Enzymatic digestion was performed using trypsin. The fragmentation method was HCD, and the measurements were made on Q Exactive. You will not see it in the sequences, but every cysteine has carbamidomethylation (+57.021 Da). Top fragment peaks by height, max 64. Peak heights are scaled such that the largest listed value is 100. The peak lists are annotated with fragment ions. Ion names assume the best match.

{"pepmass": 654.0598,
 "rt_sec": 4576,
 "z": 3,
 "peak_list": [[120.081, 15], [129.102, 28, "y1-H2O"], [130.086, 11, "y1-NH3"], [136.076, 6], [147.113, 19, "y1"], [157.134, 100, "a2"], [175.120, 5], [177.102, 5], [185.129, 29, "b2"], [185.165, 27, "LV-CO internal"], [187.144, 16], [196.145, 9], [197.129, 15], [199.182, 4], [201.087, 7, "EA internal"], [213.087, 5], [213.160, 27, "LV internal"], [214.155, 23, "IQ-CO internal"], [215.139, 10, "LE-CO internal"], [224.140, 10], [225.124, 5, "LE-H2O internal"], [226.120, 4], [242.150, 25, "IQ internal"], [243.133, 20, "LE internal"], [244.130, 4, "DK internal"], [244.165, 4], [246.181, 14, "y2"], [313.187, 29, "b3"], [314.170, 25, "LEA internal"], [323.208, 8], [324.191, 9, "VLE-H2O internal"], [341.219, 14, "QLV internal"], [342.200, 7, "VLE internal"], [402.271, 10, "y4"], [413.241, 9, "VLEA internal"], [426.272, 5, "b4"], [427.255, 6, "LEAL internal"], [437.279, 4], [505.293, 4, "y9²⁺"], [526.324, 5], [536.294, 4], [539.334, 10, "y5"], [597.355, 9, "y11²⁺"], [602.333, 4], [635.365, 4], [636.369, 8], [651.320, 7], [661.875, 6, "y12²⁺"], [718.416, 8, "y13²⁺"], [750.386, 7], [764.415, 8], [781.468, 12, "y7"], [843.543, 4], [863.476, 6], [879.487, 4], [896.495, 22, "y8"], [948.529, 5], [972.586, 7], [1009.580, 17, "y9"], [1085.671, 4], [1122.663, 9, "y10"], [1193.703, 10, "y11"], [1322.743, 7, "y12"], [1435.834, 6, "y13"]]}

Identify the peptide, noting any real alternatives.
AIQLVLEALIDKNHGVVK
Est. probability: 99%
Other candidates: nothing close

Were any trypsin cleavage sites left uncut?
1 missed, following K12.

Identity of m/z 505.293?
m/z 505.293 is labelled y9²⁺, which refers to the last 9 residues (IDKNHGVVK), charge 2+.

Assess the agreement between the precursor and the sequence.
By calculation the m/z is 654.0578, which means an error of +3.0 ppm.

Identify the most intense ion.
Peak at m/z 157.134, assigned a2: the first 2 residues (AI), charge 1+, minus CO.